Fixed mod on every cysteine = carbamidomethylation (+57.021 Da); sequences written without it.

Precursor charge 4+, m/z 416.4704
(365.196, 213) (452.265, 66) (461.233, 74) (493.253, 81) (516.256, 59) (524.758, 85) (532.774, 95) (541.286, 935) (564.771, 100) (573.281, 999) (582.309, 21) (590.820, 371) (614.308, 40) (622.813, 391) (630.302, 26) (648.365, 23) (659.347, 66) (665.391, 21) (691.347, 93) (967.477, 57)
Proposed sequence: AIPHVPGFDGRPM[Oxidation]PR
Confidence: 90%
Modifications: oxidation on M13; Chemical formula: C74H115N23O19S; Intensity explained: 92%; Cleavages seen: 6 of 14; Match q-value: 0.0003; Neutral mass: 1661.852 Da; Stretches of unproven order: A1-P3, G7-D9, G10-R11, P12-R15
Assigned peaks:
516.256	y4
365.196	y6 2+ +GR
524.758	y9 2+ +GFD
573.281	y10 2+ +P
622.813	y11 2+ +V
691.347	y12 2+ +H
461.233	y12 3+
452.265	y4-CH4SO
665.391	y6-CH4SO
541.286	y10-CH4SO 2+
564.771	y10-NH3 2+
590.820	y11-CH4SO 2+
659.347	y12-CH4SO 2+
630.302	int. PGFDGR

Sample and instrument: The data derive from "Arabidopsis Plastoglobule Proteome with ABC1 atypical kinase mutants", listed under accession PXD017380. The sample was obtained from Arabidopsis thaliana. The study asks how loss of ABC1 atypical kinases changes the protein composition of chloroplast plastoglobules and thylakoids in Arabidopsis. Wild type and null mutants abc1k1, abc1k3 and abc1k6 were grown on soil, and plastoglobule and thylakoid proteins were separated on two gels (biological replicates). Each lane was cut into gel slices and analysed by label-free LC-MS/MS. Conditions of this sample: strain: Col-0; time: 2.5 weeks growth; medium: soil, 16 hour photoperiod. The enzyme used for digestion was trypsin. Acquisition was done on Q Exactive.